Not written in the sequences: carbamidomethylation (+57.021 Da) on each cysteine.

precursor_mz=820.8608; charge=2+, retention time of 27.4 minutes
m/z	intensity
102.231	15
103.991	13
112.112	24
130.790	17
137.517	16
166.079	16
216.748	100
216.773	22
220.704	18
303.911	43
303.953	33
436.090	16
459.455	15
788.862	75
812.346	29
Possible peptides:
1. HTAEVQYNFTCDR (uncertain, 60%)
Neutral mass: 1639.707 Da
Annotated peaks:
y6+: 812.346

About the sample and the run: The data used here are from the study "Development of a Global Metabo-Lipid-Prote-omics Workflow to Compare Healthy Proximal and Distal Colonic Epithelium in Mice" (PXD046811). Species of origin: Mus musculus. Sample conditions: genotype: wild type; health: healthy. Protease for the digest: trypsin. Measured on Q Exactive HF-X (HCD).